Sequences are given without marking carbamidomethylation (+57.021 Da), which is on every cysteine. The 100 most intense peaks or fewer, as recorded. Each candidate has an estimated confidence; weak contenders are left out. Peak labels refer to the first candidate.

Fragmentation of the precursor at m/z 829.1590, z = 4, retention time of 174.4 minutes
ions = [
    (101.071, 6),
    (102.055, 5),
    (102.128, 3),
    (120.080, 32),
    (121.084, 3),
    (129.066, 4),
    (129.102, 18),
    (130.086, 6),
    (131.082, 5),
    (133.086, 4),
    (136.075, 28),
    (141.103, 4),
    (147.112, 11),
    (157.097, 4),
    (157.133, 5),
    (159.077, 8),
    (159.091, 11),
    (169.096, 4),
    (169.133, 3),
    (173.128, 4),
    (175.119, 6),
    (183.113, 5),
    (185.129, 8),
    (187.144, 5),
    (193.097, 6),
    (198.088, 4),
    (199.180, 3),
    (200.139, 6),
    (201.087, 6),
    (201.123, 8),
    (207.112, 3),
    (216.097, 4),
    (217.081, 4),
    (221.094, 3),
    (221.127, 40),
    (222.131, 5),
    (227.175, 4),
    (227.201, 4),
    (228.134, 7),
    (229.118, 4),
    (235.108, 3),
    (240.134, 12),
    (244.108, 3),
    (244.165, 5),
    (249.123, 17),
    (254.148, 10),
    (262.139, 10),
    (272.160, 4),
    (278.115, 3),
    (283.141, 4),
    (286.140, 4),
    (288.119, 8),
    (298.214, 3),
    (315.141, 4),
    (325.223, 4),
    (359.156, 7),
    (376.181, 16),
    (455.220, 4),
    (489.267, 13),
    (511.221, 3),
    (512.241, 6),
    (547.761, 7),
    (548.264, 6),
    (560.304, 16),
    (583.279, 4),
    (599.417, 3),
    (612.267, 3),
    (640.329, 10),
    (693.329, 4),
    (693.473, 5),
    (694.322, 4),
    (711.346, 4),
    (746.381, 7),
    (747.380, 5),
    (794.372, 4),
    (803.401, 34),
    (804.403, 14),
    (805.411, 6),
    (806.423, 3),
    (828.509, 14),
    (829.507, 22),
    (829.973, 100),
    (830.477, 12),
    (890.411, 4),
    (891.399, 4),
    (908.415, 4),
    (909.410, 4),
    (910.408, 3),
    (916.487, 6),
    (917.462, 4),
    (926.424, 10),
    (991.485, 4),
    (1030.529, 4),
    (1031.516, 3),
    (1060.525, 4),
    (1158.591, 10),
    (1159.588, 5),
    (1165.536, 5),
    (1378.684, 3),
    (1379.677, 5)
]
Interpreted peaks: 147.112 is y1 +K, 262.139 is y2 +D, 376.181 is y3 +N, 489.267 is y4 +L, 560.304 is y5 +A, 746.381 is y6 +W, 803.401 is y7 +G, 916.487 is y8 +I, 1030.529 is y9 +N, 1158.591 is y11 +GA, 1378.684 is y13 +GY, 249.123 is b2 +TF, 511.221 is b4 +FD, 612.267 is b5 +T, 926.424 is b8 +VTN, 1165.536 is b11 +PAA, 129.102 is y1-H2O, 130.086 is y1-NH3, 359.156 is y3-NH3, 693.329 is b6-H2O, 794.372 is b7-H2O, 908.415 is b8-H2O, 909.410 is b8-NH3, 221.127 is a2, 101.071 is int GA-CO, 129.066 is int GA, 131.082 is int SA-CO, 141.103 is int PA-CO, 157.097 is int VG, 157.133 is int AI-CO, 159.077 is int SA, 169.096 is int PA, 173.128 is int TV-CO, 183.113 is int TV-H2O, 185.129 is int AI, 193.097 is int GY-CO, 198.088 is int TN-H2O, 200.139 is int NI-CO, 201.087 is int AE, 201.123 is int TV, 216.097 is int TN, 217.081 is int DT, 221.094 is int GY, 228.134 is int NI, 229.118 is int EV, 240.134 is int PAA, 244.108 is int GW, 254.148 is int AIS-H2O, 272.160 is int AIS, 278.115 is int GYG, 283.141 is int NPA, 286.140 is int EVG, 288.119 is int SAE, 102.055 is imm E, 120.080 is imm F, 136.075 is imm Y, 159.091 is imm W, 121.084 is imm F iso1, 222.131 is a2 iso1, 747.380 is y6 iso1, 804.403 is y7 iso1, 805.411 is y7 iso2, 910.408 is b8-NH3 iso1, 1159.588 is y11 iso1, 1379.677 is y13 iso1
Likeliest peptide: TFFDTVTNPAAISAEVGTLGYGANIGWALNDK [99%]
Chemical formula: C150H225N37O48
Calculated monoisotopic mass: 3312.6303 Da
Explained intensity: 65%
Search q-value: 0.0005
Neutral mass: 3312.607 Da

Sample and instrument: Proteolytic enzyme: trypsin. Mass spectrometer: Q Exactive. Fragmentation method: HCD.